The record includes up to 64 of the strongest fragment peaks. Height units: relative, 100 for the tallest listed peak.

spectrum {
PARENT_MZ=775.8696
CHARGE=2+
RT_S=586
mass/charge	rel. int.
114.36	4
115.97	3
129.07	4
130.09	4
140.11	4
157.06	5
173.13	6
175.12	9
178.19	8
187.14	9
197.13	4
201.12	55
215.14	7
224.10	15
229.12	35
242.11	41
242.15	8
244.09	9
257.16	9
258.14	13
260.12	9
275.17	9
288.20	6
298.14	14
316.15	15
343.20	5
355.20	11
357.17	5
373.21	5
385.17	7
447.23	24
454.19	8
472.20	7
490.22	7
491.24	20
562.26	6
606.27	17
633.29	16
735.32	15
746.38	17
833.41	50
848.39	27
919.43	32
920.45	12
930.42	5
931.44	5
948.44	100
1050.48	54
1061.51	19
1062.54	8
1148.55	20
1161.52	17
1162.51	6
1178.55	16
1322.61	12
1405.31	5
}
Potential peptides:
1. ASTLQMALEDSEQK: 99%
Elemental formula: C63H107N17O26S
Matched intensity: 35%
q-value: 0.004
Observed mass: 1549.725 Da
Peak labels:
* 275.17 = y2
* 491.24 = y4
* 606.27 = y5
* 735.32 = y6
* 848.39 = y7
* 919.43 = y8
* 1050.48 = y9
* 1178.55 = y10
* 260.12 = b3
* 373.21 = b4
* 130.09 = y1-NH3
* 257.16 = y2-H2O
* 258.14 = y2-NH3
* 1161.52 = y10-NH3
* 242.11 = b3-H2O
* 355.20 = b4-H2O
* 343.20 = int(TLQ)

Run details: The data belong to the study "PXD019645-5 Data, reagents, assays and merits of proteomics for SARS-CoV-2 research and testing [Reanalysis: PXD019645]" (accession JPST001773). Digestion of the proteins employed trypsin. Measurements were performed with Orbitrap Fusion Lumos as the instrument.